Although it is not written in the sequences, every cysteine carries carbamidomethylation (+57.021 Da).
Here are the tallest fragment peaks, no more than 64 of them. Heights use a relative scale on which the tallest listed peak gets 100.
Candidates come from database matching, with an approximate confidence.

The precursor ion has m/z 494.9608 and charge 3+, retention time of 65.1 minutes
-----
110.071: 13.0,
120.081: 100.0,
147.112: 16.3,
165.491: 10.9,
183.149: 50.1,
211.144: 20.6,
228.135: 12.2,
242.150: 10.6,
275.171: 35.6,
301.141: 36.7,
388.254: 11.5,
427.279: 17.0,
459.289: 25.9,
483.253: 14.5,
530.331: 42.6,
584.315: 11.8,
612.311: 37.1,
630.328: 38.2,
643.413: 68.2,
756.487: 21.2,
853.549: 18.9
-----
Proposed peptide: QLGSPFPLLAAIGAK 0.99
Mods: none | Formula: C70H115N17O18 | Theoretical neutral mass: 1481.8606 Da | Backbone bonds with an ion: 10 of 14 | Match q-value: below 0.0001 | Observed mass: 1481.861 Da | Residues whose order the peaks leave open: Q1-L2, G3-P5, G13-A14
Labelled peaks:
120.081	immonium F
147.112	y1
183.149	internal PL-CO
211.144	internal PL
242.150	b2
275.171	y3
388.254	y4
427.279	y9 2+
459.289	y5
483.253	b5
530.331	y6
612.311	b6-H2O
630.328	b6
643.413	y7
756.487	y8
853.549	y9

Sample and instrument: The peptides result from digestion with trypsin. Mass spectrometer Q Exactive HF, fragmentation HCD.